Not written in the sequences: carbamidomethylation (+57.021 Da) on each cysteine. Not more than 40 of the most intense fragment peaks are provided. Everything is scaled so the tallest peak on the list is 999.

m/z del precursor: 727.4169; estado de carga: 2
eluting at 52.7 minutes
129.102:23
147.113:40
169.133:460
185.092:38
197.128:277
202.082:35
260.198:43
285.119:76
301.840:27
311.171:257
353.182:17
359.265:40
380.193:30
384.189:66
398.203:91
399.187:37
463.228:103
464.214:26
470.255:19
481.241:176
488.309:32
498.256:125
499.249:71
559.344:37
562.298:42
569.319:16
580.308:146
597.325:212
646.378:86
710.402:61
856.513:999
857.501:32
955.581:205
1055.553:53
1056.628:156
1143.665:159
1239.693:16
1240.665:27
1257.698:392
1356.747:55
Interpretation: PVNSTVPISAEVLK
Posterior probability: 99%
Next best: -
Formula: C65H112N16O21
Calculated mass: 1452.8188 Da
Error: +0.3 ppm
From protein: Malate dehydrogenase (SMACR_07106, A0A8S8ZPP0)
Organism: Sordaria macrospora
Neutral mass: 1452.819 Da
Peaks accounted for: y8 at 856.513, a2 at 169.133, y12 at 1257.698, b2 at 197.128, b3 at 311.171, internal PISAEV at 597.325, y9 at 955.581, b5-H2O at 481.241, y11 at 1143.665, y10 at 1056.628, b6-H2O at 580.308, internal PISAE at 498.256, b4 at 398.203, y6 at 646.378, b5 at 499.249, y2 at 260.198, y1 at 147.113, y3 at 359.265, y5 at 559.344, internal NS at 202.082, y4 at 488.309, b4-H2O at 380.193, y1-H2O at 129.102, y12-H2O at 1239.693

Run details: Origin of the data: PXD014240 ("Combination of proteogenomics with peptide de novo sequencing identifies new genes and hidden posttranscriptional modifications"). organism=Sordaria macrospora. Sample conditions: strain: R19027 (wild type); genotype: wild type; genome: PRJNA391581; material: mycelium; time: 7 days; medium: BMM liquid medium; method: trypsin digestion, pH 8. Enzymatic digestion was performed using trypsin.